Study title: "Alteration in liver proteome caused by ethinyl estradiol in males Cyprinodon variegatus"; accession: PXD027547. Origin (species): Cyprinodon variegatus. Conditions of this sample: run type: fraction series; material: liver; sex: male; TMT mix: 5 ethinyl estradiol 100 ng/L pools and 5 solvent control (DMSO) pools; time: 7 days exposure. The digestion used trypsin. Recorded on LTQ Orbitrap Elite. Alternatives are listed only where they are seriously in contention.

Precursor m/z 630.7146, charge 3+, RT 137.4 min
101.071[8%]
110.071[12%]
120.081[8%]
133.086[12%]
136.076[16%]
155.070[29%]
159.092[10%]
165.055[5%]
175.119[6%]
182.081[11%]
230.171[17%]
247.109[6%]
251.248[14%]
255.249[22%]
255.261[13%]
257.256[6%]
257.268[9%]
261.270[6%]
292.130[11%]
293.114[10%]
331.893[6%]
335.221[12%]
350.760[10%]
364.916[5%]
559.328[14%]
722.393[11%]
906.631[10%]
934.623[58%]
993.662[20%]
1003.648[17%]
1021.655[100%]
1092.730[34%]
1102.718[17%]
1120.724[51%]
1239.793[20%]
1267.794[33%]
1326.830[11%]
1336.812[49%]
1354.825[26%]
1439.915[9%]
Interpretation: [+229.1629]-LK[+229.1629]PHSVFSLLQY
How sure: likely
Next best: none
Fragment ions:
- 182.081: y1
- 350.760: b2++
- 934.623: b4
- 1021.655: b5
- 1120.724: b6
- 1267.794: b7
- 1354.825: b8
- 292.130: y2-H2O
- 293.114: y2-NH3
- 1003.648: b5-H2O
- 1102.718: b6-H2O
- 1336.812: b8-H2O
- 906.631: a4
- 993.662: a5
- 1092.730: a6
- 1239.793: a7
- 1326.830: a8
- 101.071: imm. Q
- 110.071: imm. H
- 120.081: imm. F
- 136.076: imm. Y
- 230.171: tag ion